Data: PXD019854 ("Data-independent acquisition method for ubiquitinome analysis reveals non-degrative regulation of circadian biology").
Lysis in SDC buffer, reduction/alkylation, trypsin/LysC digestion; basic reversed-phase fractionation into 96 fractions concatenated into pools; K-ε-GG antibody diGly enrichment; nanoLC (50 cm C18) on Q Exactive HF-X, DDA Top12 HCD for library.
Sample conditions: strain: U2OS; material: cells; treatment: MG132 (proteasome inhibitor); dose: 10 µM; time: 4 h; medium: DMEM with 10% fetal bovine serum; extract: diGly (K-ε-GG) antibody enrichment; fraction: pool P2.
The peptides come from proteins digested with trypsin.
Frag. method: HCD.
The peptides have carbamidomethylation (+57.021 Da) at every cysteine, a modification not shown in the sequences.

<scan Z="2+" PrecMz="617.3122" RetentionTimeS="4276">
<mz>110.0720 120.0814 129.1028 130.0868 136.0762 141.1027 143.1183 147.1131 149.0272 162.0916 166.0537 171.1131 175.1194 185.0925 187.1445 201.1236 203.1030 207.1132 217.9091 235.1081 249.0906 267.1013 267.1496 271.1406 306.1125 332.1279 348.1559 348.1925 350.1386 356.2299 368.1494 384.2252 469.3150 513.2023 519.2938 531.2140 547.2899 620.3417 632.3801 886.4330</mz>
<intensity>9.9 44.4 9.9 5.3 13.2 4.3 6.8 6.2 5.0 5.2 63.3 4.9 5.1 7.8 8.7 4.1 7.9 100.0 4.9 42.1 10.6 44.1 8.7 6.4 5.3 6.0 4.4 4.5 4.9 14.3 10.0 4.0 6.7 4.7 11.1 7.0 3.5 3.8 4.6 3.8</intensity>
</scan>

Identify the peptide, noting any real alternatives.
SFLK(gg)LYTTM(ox) - firm

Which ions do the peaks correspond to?
m/z 166.0537: y1
m/z 267.1013: y2
m/z 368.1494: y3
m/z 531.2140: y4
m/z 886.4330: y6
m/z 235.1081: b2
m/z 348.1925: b3
m/z 203.1030: y2-CH4SO
m/z 249.0906: y2-H2O
m/z 350.1386: y3-H2O
m/z 513.2023: y4-H2O
m/z 207.1132: a2
m/z 356.2299: LK(gg) internal
m/z 469.3150: LK(gg)L internal
m/z 519.2938: K(gg)LY internal
m/z 620.3417: K(gg)LYT internal
m/z 632.3801: LK(gg)LY internal
m/z 120.0814: imm. F
m/z 136.0762: imm. Y